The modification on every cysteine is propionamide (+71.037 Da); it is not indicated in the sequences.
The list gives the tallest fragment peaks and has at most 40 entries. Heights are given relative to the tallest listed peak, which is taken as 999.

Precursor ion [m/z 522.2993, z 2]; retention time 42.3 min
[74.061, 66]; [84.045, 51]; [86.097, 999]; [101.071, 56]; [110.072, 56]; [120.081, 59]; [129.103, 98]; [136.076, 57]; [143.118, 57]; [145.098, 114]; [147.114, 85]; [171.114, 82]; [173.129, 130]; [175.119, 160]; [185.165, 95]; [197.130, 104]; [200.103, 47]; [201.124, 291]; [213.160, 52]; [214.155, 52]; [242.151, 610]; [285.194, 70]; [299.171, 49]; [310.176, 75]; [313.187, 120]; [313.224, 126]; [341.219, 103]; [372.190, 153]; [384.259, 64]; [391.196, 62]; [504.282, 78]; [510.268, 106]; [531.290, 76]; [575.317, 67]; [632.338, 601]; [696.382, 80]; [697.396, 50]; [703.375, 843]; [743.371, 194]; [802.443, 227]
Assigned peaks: 175.12 = y1 | 391.20 = y3 | 504.28 = y4 | 575.32 = y5 | 632.34 = y6 | 703.38 = y7 | 802.44 = y8 | 242.15 = b3 | 341.22 = b4 | 101.07 = a2 | 214.16 = a3 | 313.22 = a4 | 143.12 = int(GL-28) | 171.11 = int(GL) | 173.13 = int(LS-28) | 185.17 = int(LV-28) | 200.10 = int(AGA) | 201.12 = int(LS) | 213.16 = int(LV) | 299.17 = int(VAGA) | 313.19 = int(AGAL) | 84.05 = immonium E-18 | 86.10 = immonium L/I
Best match: AGLVAGALSER
Confidence: 90%
Modifications: none
Mass error: +6.6 ppm
Cleavages seen: 7 of 10
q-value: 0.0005

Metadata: The sample was prepared from Bos taurus. Conditions of this sample: strain: German Holstein; material: kidney cortex and medulla; medium: total mixed ration, 15% crude protein. The proteins were cleaved with trypsin. Recorded on Q Exactive HF.